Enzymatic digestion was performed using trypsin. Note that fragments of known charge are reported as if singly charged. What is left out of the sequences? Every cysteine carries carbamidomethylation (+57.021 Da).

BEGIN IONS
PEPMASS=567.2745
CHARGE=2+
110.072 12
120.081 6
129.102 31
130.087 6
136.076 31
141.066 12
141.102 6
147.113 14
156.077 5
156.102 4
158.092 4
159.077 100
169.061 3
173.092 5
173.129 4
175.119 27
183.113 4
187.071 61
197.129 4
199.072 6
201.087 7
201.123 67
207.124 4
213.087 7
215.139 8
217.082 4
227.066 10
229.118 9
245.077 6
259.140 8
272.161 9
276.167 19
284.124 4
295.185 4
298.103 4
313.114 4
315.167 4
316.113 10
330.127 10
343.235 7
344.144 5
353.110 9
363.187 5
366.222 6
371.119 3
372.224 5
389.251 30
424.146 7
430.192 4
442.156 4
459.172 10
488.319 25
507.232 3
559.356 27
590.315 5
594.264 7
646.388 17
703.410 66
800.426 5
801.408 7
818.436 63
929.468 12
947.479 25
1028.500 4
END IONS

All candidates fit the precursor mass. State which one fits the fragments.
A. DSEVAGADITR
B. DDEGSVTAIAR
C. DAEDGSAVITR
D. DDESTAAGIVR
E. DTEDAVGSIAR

Answer C: DAEDGSAVITR. Matched b and y ions per candidate: 3 for A, 1 for B, 11 for C, 1 for D and 2 for E.

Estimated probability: 0.99
What each peak is: a2 = 159.077; y7 = 703.410; y8 = 818.436; b2 = 187.071; y3 = 389.251; y1 = 175.119; y5 = 559.356; y9 = 947.479; y4 = 488.319; y2 = 276.167; y6 = 646.388; y9-H2O = 929.468; int(ED-H2O) = 227.066; b3 = 316.113; y2-NH3 = 259.140; int(IT) = 215.139; int(AE) = 201.087; y8-NH3 = 801.408; int(ED) = 245.077; int(AE-CO) = 173.092; y3-NH3 = 372.224; y8-H2O = 800.426; int(IT-H2O) = 197.129; y1-NH3 = 158.092; int(ED-CO) = 217.082; b3-H2O = 298.103; int(GSAV) = 315.167; b2-H2O = 169.061